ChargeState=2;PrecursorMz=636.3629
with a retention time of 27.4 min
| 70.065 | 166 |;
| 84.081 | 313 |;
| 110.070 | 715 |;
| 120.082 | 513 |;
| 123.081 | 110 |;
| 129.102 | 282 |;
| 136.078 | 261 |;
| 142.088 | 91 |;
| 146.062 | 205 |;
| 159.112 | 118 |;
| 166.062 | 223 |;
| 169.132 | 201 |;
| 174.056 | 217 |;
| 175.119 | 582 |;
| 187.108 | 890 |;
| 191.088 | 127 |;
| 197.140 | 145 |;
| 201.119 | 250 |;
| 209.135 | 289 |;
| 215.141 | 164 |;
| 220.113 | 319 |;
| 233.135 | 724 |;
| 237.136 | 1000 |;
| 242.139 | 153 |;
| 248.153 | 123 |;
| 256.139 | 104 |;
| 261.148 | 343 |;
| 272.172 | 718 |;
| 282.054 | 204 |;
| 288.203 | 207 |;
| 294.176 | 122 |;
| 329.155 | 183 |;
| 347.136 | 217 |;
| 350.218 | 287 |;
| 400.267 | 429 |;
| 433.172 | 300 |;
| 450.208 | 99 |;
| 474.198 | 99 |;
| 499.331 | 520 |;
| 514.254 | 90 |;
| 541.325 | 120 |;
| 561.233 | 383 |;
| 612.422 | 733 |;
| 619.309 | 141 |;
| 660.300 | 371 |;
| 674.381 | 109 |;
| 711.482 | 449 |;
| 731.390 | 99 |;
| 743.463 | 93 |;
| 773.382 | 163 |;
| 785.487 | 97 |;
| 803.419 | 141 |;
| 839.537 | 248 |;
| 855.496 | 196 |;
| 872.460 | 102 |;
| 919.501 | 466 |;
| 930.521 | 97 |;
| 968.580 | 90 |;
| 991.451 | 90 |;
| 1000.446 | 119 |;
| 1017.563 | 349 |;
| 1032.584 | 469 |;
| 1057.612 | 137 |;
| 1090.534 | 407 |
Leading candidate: DVW[Dioxidation]QVIVKPR, 90%
Formula: C58H94N16O16 | Explained intensity: 37% | Bonds covered: 8 of 9 | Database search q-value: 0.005 | Protein: Insulin receptor substrate 4 (IRS4, O14654) | Protein's organism: Homo sapiens | Precursor neutral mass: 1270.711 Da | Residues the ladder does not order: D1-V2
Labelled peaks: 187.108 is a2 | 612.422 is y5 | 272.172 is y2 | 175.119 is y1 | 499.331 is y4 | 711.482 is y6 | 400.267 is y3 | 561.233 is b4 | 660.300 is b5 | 84.081 is Imm-K-NH3 | 433.172 is b3 | 839.537 is y7 | 70.065 is Imm-P | 773.382 is b6 | 1057.612 is y8 | 872.460 is b7

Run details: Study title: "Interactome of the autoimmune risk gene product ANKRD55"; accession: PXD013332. Source species: Homo sapiens. Digestion enzyme: trypsin. Method used for fragmentation: CID.